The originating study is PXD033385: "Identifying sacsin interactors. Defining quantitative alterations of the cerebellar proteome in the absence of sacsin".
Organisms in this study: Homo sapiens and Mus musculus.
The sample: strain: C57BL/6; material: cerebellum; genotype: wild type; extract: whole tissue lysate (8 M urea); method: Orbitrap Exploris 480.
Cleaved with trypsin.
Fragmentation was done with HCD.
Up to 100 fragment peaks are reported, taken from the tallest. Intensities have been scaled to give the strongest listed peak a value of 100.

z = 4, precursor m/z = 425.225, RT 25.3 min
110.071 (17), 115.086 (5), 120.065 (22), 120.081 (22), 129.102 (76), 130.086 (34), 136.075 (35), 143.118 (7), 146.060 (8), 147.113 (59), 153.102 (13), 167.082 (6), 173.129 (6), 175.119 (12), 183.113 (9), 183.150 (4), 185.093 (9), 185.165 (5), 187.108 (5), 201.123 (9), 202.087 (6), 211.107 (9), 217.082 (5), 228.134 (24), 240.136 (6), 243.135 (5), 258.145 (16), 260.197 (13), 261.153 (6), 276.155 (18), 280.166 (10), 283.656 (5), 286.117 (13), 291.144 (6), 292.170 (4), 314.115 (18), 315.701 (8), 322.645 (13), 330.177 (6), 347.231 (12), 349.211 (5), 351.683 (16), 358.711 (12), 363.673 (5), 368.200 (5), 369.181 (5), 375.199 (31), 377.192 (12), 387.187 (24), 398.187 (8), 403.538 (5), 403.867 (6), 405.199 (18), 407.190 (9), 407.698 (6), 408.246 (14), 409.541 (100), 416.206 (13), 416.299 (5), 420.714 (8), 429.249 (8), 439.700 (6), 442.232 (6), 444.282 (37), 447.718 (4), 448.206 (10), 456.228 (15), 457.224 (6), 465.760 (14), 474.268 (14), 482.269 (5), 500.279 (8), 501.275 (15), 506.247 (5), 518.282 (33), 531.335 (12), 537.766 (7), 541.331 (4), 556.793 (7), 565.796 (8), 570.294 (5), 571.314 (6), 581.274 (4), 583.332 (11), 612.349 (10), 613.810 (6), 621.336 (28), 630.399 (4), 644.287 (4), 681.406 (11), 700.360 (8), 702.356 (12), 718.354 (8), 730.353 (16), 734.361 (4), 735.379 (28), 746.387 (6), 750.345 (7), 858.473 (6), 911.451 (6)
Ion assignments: 129.102 (y1-H2O) | 130.086 (y1-NH3) | 136.075 (immonium Y) | 147.113 (y1) | 260.197 (y2) | 283.656 (b5-NH3(2+)) | 292.170 (b5(2+)) | 347.231 (y3) | 420.714 (b7(2+)) | 444.282 (y4) | 447.718 (b8-NH3(2+)) | 456.228 (b8(2+)) | 537.766 (b9(2+)) | 541.331 (y5) | 583.332 (b5) | 858.473 (y8) | 911.451 (b8)
What it could be: {"SKRPNPC[Carbamidomethyl]AYT[Dehydrated]PPSLK": 0.90}
Modifications: carbamidomethylation on C7 and dehydration on T10; Observed mass: 1696.871 Da; Order taken from the database: S1-N5, P6-C7